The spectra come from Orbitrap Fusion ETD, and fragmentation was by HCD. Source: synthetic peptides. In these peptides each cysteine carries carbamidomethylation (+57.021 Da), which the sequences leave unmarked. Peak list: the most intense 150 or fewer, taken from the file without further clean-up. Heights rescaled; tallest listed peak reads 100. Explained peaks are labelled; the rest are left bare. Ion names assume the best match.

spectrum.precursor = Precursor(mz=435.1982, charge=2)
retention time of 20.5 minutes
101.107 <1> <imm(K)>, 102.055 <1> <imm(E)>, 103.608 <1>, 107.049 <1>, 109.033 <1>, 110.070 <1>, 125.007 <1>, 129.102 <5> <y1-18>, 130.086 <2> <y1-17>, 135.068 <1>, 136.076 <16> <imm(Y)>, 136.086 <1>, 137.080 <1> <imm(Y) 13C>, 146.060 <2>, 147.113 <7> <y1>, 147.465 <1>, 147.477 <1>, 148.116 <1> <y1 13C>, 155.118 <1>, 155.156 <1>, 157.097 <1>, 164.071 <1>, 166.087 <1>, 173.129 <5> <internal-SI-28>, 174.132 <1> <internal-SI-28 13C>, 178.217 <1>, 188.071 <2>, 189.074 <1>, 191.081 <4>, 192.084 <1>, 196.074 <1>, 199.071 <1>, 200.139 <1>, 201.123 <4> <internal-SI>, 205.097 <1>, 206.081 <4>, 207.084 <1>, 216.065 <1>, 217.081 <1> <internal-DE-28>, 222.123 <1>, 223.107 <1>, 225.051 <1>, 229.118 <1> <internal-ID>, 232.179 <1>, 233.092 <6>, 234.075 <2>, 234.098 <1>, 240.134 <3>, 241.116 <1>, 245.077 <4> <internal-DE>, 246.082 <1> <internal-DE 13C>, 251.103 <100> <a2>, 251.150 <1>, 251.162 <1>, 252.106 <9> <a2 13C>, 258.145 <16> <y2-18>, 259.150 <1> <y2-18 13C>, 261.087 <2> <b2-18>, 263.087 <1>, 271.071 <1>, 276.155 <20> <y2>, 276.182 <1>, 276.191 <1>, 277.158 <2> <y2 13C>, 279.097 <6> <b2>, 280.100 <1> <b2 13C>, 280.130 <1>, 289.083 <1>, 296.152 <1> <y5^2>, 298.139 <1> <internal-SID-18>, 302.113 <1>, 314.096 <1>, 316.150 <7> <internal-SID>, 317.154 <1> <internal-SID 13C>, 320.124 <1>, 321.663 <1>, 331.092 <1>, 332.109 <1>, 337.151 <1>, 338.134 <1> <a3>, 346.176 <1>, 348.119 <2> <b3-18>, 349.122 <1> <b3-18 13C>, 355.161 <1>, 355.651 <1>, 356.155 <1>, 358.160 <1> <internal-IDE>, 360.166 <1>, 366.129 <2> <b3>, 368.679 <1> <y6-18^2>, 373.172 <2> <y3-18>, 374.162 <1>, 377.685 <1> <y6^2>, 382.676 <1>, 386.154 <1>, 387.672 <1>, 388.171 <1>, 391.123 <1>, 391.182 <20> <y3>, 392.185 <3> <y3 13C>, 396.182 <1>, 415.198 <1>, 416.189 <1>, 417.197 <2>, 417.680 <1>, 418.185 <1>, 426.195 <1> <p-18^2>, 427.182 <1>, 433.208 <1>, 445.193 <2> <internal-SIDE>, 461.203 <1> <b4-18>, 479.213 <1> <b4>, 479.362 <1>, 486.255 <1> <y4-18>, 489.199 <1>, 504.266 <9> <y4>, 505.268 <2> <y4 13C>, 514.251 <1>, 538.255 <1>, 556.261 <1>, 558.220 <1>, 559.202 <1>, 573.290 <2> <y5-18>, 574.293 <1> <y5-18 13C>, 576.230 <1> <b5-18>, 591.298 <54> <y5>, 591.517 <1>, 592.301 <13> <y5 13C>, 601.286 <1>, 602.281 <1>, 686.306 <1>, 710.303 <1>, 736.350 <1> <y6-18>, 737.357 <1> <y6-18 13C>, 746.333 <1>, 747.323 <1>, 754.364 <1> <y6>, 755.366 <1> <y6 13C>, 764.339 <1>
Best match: DYSIDEK, 0.99
PTMs: none | Formula: C37H56N8O16 | Calculated monoisotopic mass: 868.3814 Da | Cleavages seen: 6 of 6 | Observed mass: 868.382 Da